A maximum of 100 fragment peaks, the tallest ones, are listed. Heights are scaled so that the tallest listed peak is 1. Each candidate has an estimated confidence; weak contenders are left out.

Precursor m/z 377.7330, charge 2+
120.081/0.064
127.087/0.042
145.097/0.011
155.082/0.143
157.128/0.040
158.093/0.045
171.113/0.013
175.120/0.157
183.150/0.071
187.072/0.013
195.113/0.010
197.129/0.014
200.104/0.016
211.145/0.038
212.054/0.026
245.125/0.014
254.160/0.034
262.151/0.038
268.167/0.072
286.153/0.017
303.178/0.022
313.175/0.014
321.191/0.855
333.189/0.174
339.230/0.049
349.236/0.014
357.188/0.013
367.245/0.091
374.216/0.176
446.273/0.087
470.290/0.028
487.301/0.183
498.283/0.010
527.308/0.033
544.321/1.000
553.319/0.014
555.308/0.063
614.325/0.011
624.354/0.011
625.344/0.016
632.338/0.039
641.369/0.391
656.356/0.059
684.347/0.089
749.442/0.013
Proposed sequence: LPGLAQR (near certain, 99%)
Modifications: none | Calculated mass: 753.4497 Da | Precursor error: +2.3 ppm | Explained intensity: 75% | Organism: Brucella abortus
Assignments: 127.087 (PG-CO internal), 155.082 (PG internal), 158.093 (y1-NH3), 171.113 (GL internal), 175.120 (y1), 183.150 (a2), 200.104 (AQ internal), 211.145 (b2), 268.167 (b3), 286.153 (y2-NH3), 303.178 (y2), 321.191 (y6^2+), 357.188 (y3-NH3), 374.216 (y3), 487.301 (y4), 544.321 (y5), 624.354 (y6-NH3), 641.369 (y6)

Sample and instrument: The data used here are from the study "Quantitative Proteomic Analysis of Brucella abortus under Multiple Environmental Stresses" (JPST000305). Taxon: Brucella abortus. Conditions of this sample: strain: 104-M; material: cells. Protein digestion was performed with trypsin. Acquisition was done on Q Exactive.